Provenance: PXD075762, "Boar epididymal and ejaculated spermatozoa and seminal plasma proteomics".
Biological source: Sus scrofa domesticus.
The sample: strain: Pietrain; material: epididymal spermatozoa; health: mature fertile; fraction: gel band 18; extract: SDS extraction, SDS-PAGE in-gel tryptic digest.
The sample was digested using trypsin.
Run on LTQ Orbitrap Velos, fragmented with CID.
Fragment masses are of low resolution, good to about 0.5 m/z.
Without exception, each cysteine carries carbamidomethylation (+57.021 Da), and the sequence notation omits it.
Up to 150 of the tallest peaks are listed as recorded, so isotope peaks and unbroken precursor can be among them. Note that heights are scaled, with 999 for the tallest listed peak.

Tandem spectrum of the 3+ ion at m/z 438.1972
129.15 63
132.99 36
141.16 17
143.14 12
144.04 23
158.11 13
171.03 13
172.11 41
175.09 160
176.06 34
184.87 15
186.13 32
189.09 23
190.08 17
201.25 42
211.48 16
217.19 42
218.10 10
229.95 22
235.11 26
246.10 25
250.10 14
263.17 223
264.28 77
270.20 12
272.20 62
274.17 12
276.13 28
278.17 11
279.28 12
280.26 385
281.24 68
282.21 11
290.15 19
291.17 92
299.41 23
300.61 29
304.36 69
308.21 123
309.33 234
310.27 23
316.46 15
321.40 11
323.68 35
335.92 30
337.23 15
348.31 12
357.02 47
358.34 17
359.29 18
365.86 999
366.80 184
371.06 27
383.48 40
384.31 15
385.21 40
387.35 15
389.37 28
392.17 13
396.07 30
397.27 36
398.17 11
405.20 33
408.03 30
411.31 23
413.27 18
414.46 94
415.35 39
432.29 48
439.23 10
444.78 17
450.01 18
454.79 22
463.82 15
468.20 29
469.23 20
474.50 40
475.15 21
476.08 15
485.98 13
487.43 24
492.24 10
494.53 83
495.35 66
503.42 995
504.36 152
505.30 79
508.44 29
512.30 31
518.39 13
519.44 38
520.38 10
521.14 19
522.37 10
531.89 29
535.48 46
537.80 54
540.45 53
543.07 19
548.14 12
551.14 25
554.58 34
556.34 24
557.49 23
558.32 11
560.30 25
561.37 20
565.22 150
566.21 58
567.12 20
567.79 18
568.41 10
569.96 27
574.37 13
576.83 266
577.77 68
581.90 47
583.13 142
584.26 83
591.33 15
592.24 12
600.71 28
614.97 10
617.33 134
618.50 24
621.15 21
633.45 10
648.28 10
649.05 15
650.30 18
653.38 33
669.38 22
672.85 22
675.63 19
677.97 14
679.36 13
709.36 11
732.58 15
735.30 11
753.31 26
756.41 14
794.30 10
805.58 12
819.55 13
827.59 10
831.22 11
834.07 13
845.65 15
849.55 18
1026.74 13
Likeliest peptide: CFCDLGKQER
Match probability: 0.99
Close rivals: none close
Formula: C53H85N17O18S2; Precursor error: -0.2 ppm; Matched intensity: 50%; Bond coverage: 7 of 9
Peak annotations:
- 175.09: y1 +R
- 560.30: y4 +KQE
- 617.33: y5 +G
- 309.33: y5++
- 365.86: y6++ +L
- 503.42: y8++ +CD
- 576.83: y9++ +F
- 308.21: b2 +CF
- 468.20: b3 +C
- 583.13: b4 +D
- 753.31: b6 +LG
- 414.46: y7-H2O++
- 565.22: b4-H2O
- 132.99: a1
- 280.26: a2
- 566.21: b4-H2O M+1
- 618.50: y5 M+1